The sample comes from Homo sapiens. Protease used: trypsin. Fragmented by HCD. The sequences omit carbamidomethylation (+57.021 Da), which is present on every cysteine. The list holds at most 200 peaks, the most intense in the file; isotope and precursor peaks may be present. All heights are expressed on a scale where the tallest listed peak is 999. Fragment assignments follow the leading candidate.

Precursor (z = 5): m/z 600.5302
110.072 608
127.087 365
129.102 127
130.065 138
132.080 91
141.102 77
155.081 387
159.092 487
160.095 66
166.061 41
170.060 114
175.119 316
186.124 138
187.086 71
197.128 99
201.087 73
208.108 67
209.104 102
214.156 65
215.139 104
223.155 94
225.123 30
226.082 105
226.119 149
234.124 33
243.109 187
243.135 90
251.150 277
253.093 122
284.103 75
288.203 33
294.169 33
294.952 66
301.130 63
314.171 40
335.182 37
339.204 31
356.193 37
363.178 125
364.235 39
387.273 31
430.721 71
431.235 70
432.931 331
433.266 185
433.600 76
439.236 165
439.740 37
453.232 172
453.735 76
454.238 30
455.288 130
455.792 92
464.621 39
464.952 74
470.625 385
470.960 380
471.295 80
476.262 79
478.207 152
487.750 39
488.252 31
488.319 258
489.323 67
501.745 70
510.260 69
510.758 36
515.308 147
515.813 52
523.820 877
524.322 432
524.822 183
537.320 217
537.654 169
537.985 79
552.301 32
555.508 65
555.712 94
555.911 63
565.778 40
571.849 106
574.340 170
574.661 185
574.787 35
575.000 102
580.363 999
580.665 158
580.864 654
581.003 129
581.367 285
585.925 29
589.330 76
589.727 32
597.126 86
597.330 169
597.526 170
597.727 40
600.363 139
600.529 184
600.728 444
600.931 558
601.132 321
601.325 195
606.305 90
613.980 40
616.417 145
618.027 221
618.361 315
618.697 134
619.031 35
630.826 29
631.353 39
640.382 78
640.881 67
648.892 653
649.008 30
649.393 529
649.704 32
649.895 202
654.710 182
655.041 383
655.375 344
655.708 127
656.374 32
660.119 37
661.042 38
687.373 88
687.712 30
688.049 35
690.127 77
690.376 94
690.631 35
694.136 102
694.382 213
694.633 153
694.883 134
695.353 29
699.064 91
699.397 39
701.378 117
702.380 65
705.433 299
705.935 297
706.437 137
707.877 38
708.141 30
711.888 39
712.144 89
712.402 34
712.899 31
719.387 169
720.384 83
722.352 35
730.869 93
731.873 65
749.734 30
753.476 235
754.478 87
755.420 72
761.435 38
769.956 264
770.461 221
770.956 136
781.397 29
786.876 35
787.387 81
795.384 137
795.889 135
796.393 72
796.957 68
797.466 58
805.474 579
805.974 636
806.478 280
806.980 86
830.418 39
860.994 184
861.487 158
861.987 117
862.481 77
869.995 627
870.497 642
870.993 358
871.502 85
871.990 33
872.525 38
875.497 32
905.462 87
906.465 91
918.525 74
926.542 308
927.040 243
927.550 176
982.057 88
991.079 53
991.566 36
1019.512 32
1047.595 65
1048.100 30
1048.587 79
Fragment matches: y(1) +R 175.119, y(2) +I 288.203, y(3) +V 387.273, y(4) +T 488.319, y(5) +K 616.417, y(6) +H 753.476, y(7)²⁺ +R 455.288, y(8)²⁺ +H 523.820, y(9)²⁺ +L 580.363, y(10)²⁺ +H 648.892, y(10)³⁺ 432.931, y(11)²⁺ +I 705.433, y(11)³⁺ 470.625, y(12)²⁺ +E 769.956, y(13)²⁺ +A 805.474, y(13)³⁺ 537.320, y(14)²⁺ +E 869.995, y(15)²⁺ +L 926.542, y(15)³⁺ 618.027, y(17)²⁺ +NQ 1047.595, y(22)⁵⁺ 555.508, b(2) +GP 155.081, b(3) +A 226.119, b(4) +H 363.178, b(5) +D 478.207, b(6) +K 606.305, b(7) +L 719.387, b(8) +W 905.462, b(8)²⁺ 453.232, b(9) +N 1019.512, b(9)²⁺ 510.260, b(11)²⁺ +QL 630.826, b(12)²⁺ +E 695.353, b(13)²⁺ +A 730.869, b(14)²⁺ +E 795.384, b(16)³⁺ +IH 613.980, y(8)-NH3²⁺ 515.308, y(9)-NH3²⁺ 571.849, y(10)-NH3²⁺ 640.382, y(12)-NH3²⁺ 761.435, y(13)-NH3²⁺ 796.957, y(14)-H2O²⁺ 860.994, y(16)-NH3²⁺ 982.057, b(3)-H2O 208.108, b(7)-H2O 701.378, b(9)-NH3²⁺ 501.745, b(10)-NH3²⁺ 565.778, b(13)-NH3²⁺ 722.352, b(14)-NH3²⁺ 786.876, a(2) 127.087, a(4) 335.182, prec-NH3⁵⁺ 597.126, prec⁵⁺ 600.529, int. EA 201.087, int. AH 209.104, int. LE-CO 215.139, int. IH-CO 223.155, int. LE-H2O 225.123, int. NQ 243.109, int. LE 243.135, int. IH 251.150, int. HD 253.093, int. HR 294.169, int. WN 301.130, int. LEA 314.171, int. NQL 356.193, int. IHL 364.235, imm(H) 110.072, imm(W) 159.092, imm(W) iso1 160.095, y(10)³⁺ iso1 433.266, y(10)³⁺ iso2 433.600, b(8)²⁺ iso1 453.735, b(8)²⁺ iso2 454.238, y(7)²⁺ iso1 455.792, y(11)³⁺ iso1 470.960, y(11)³⁺ iso2 471.295, y(4) iso1 489.323, b(9)²⁺ iso1 510.758, y(8)-NH3²⁺ iso1 515.813, y(8)²⁺ iso1 524.322, y(8)²⁺ iso2 524.822, y(13)³⁺ iso1 537.654, y(13)³⁺ iso2 537.985, y(22)⁵⁺ iso1 555.712, y(22)⁵⁺ iso2 555.911, y(9)²⁺ iso1 580.864, y(9)²⁺ iso2 581.367, prec-NH3⁵⁺ iso1 597.330, prec-NH3⁵⁺ iso2 597.526, prec-NH3⁵⁺ iso3 597.727, prec⁵⁺ iso1 600.728, prec⁵⁺ iso2 600.931, prec⁵⁺ iso3 601.132, y(15)³⁺ iso1 618.361, y(15)³⁺ iso2 618.697, y(15)³⁺ iso3 619.031, y(10)-NH3²⁺ iso1 640.881, y(10)²⁺ iso1 649.393, y(10)²⁺ iso2 649.895, b(7)-H2O iso1 702.380, y(11)²⁺ iso1 705.935, y(11)²⁺ iso2 706.437, b(7) iso1 720.384, y(6) iso1 754.478, y(12)²⁺ iso1 770.461, y(12)²⁺ iso2 770.956, b(14)²⁺ iso1 795.889, b(14)²⁺ iso2 796.393, y(13)-NH3²⁺ iso1 797.466, y(13)²⁺ iso1 805.974, y(13)²⁺ iso2 806.478, y(13)²⁺ iso3 806.980, y(14)-H2O²⁺ iso1 861.487, y(14)-H2O²⁺ iso2 861.987, y(14)-H2O²⁺ iso3 862.481, y(14)²⁺ iso1 870.497, y(14)²⁺ iso2 870.993, y(14)²⁺ iso3 871.502, b(8) iso1 906.465, y(15)²⁺ iso1 927.040, y(17)²⁺ iso1 1048.100
Best match: GPAHDKLWNQLEAEIHLHRHKTVIR (0.99)
PTMs: none | Formula: C134H212N44O35 | Calculated mass: 2997.6162 Da | Mass error: -0.5 ppm | Matched intensity: 78% | Cleavages seen: 23 of 24 | Protein match: Golgi-associated PDZ and coiled-coil motif-containing protein (GOPC, Q9HD26) | Residues: 230-254